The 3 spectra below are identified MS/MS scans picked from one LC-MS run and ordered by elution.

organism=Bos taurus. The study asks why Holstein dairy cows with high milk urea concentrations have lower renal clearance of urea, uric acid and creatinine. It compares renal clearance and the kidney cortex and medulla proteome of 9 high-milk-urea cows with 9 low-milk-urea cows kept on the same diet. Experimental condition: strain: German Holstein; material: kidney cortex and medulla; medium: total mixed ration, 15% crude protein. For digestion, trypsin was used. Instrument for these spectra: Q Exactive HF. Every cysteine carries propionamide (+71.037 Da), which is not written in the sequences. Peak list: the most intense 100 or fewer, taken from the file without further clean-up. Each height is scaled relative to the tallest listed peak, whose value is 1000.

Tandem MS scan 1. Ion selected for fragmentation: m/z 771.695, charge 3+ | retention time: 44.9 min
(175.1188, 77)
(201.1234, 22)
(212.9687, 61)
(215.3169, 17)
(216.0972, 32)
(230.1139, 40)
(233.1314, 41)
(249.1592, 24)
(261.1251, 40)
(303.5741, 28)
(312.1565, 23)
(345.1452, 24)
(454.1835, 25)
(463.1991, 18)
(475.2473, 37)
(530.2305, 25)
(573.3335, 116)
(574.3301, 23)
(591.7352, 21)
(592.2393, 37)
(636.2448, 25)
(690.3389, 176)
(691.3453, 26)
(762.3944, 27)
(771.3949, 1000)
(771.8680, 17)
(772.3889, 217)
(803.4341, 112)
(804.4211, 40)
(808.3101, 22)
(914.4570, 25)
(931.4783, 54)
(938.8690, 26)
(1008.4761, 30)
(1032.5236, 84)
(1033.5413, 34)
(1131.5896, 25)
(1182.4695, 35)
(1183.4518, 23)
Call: M(ox)LNSCTTSQEVTQISQEAQK
Confidence: 90%
Competing matches: none found
Calculated mass: 2312.0624 Da | Explained intensity: 24% | Neutral mass: 2312.063 Da
Labelled peaks: y4 475.2473, y6 690.3389, y8 931.4783, y9 1032.5236, y10 1131.5896, b2 261.1251, b5 636.2448, b10 1182.4695, y8-NH3 914.4570, a2 233.1314, int(VT) 201.1234, int(SQ) 216.0972, int(TQ) 230.1139, y6 isotope 691.3453

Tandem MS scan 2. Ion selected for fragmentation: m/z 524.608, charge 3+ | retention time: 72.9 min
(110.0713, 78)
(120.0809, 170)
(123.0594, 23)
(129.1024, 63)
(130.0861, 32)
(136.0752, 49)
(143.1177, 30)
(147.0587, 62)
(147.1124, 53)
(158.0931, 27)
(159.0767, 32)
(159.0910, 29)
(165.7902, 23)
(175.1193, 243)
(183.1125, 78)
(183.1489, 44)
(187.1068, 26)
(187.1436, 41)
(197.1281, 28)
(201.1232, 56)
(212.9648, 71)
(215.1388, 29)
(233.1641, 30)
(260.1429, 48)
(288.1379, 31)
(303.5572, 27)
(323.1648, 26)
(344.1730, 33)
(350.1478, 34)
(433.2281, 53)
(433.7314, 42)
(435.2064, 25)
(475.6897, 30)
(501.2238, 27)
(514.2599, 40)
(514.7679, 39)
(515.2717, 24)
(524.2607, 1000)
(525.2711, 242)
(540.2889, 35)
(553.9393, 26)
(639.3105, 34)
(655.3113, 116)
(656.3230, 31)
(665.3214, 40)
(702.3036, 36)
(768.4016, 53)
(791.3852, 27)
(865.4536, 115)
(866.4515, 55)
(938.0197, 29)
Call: TGLCLFPLDEVHR with an M+1 precursor
Confidence: 99%
Competing matches: none found
Calculated mass: 1569.7973 Da | Explained intensity: 31% | From protein: Plexin-B2 (PLXNB2, G3X755) | Protein's organism: Bos taurus | Neutral mass: 1570.802 Da (M+1 peak)
Labelled peaks: y1 175.1193, y4 540.2889, y5 655.3113, y6 768.4016, y7 865.4536, y7++ 433.2281, b2 159.0767, y1-NH3 158.0931, int(LC-CO) 260.1429, int(LC) 288.1379, int(CLF) 435.2064, imm H 110.0713, imm F 120.0809, y7++ isotope 433.7314, y7 isotope 866.4515

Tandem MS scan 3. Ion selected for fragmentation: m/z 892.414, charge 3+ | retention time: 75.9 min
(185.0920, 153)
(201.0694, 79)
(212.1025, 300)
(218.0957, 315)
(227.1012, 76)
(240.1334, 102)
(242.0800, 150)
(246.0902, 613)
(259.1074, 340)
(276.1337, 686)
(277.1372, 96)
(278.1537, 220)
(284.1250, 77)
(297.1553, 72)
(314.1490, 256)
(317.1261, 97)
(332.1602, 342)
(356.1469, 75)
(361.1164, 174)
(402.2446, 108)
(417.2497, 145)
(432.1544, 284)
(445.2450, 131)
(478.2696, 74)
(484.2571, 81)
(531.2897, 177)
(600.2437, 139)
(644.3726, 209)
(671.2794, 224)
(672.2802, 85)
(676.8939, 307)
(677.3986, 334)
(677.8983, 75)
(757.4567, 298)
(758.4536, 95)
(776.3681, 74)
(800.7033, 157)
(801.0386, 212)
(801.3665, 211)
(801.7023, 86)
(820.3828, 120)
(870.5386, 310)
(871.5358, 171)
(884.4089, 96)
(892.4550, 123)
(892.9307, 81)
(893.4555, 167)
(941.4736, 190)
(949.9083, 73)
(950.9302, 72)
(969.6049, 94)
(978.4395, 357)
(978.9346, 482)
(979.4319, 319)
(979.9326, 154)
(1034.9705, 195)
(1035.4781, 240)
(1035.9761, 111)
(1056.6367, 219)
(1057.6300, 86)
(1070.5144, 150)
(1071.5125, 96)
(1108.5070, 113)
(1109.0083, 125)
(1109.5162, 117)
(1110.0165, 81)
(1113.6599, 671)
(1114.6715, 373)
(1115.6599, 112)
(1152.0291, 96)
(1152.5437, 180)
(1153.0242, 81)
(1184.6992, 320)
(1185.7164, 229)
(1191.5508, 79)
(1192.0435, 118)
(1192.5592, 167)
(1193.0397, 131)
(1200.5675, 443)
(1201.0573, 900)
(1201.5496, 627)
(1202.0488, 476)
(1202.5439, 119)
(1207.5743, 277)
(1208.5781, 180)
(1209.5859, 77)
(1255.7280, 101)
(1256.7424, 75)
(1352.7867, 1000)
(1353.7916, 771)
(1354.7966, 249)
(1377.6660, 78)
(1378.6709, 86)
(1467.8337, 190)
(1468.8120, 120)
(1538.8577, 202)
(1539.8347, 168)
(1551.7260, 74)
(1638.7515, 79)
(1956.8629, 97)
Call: FQPSFLGMESCGIHETTFNSIMK
Confidence: 99%
Competing matches: none found
Calculated mass: 2674.2230 Da | Explained intensity: 35% | Neutral mass: 2674.220 Da
Labelled peaks: y2 278.1537, y4 478.2696, y8 941.4736, y9 1070.5144, y10 1207.5743, y12 1377.6660, y13 1551.7260, y13++ 776.3681, y14 1638.7515, y15++ 884.4089, y16++ 949.9083, y17++ 978.4395, y18++ 1034.9705, y19++ 1108.5070, y20++ 1152.0291, y21++ 1200.5675, y21+++ 800.7033, b2 276.1337, y21-H2O++ 1191.5508, b2-NH3 259.1074, int(PSF-H2O) 314.1490, int(PSF) 332.1602, int(PSFL) 445.2450, b2 isotope 277.1372, y21+++ isotope 801.0386, y21+++ 2nd isotope 801.3665, y21+++ 3rd isotope 801.7023, y17++ isotope 978.9346, y17++ 2nd isotope 979.4319, y17++ 3rd isotope 979.9326, y18++ isotope 1035.4781, y18++ 2nd isotope 1035.9761, y9 isotope 1071.5125, y19++ isotope 1109.0083, y19++ 2nd isotope 1109.5162, y19++ 3rd isotope 1110.0165, y21-H2O++ isotope 1192.0435, y10 isotope 1208.5781, y10 2nd isotope 1209.5859, y12 isotope 1378.6709